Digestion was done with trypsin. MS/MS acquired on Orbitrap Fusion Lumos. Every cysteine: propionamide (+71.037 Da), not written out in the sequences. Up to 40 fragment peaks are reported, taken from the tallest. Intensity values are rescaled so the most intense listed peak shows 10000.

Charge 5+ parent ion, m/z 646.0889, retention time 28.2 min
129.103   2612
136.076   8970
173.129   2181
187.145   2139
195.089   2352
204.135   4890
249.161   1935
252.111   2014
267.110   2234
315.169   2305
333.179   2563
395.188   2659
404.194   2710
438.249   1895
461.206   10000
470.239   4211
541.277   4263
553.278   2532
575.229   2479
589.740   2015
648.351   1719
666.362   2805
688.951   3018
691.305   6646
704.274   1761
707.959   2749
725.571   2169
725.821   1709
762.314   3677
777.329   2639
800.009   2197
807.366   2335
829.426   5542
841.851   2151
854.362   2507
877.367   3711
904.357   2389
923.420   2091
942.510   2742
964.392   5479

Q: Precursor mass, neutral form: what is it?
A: 3225.408 Da, i.e. (m/z − 1.00728) × 5.

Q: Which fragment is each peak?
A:
mz,ion
204.135,y2
333.179,y3
470.239,y4
541.277,y5
404.194,y7++
691.305,y11++
461.206,y11+++
777.329,y13++
841.851,y14++
877.367,y15++
964.392,y16++
688.951,y17+++
707.959,y18+++
762.314,y19+++
800.009,y20+++
854.362,y21+++
553.278,b5
666.362,b6
829.426,b7
942.510,b8
923.420,b16++
129.103,y1-H2O
315.169,y3-H2O
395.188,y7-H2O++
648.351,b6-H2O
187.145,a2
807.366,precursor++++
195.089,int(GH)
252.111,int(NH)
267.110,int(EH)
575.229,int(DCRE)
136.076,Y immonium

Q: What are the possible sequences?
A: LTNHSLYLYGHCAEGDCREDEHAHEGK (prob. 99%)